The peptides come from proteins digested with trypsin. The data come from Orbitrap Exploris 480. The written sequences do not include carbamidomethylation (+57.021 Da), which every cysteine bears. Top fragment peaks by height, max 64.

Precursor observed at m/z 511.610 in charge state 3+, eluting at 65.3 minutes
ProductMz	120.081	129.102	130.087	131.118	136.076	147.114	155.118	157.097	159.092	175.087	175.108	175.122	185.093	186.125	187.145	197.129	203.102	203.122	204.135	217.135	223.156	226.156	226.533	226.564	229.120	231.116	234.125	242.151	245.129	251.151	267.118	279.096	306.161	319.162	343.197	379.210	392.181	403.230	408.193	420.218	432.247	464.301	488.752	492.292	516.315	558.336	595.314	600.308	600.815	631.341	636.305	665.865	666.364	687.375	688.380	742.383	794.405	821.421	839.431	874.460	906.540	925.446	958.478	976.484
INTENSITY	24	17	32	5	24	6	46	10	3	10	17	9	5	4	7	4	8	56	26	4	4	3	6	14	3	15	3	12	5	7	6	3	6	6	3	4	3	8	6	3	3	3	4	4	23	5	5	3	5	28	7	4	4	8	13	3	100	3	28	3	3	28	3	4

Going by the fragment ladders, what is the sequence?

Precursor record: m/z 511.610 | charge 3+ | neutral mass 1531.808 Da.

For the y series, read from the C-terminus and start from water plus a proton (19.018):
y1 147.114: +128.096 = K
y2 204.135: +57.021 = G
y3 319.162: +115.027 = D
y4 432.247: +113.085 = L/I
y5 595.314: +163.067 = Y
y6 742.383: +147.069 = F
y7 839.431: +97.048 = P
y8 976.484: +137.053 = H
Subtracting the last y ion from MH+: 556.33 = unidentified residues

Partial sequence: [gap 556.33]HPFYLDGK. Leu and Ile weigh the same, so both are written L.

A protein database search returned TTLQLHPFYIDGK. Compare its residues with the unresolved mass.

TTLQL weighs 556.322, for the gap of 556.33.
Its calculated mass is 1531.803 Da, and the precursor gives 1531.808.

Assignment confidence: secure
Annotated peaks: 130.087 (y1-NH3), 839.431 (y7), 204.135 (y2), 120.081 (immonium F), 136.076 (immonium Y), 129.102 (y1-H2O), 175.108 (a2), 203.102 (b2), 636.305 (internal-PFYID), 408.193 (internal-PFY), 147.114 (y1), 319.162 (y3), 600.815 (y10-NH3++), 185.093 (b2-H2O), 595.314 (y5), 492.292 (internal-LQLH), 976.484 (y8), 666.364 (y11++ isotope), 665.865 (y11++), 488.752 (y8++), 379.210 (internal-QLH), 186.125 (y2-H2O), 958.478 (y8-H2O), 432.247 (y4), 343.197 (internal-TLQ), 600.308 (y10-H2O++), 742.383 (y6), 392.181 (internal-YID), 821.421 (y7-H2O), 420.218 (y7++)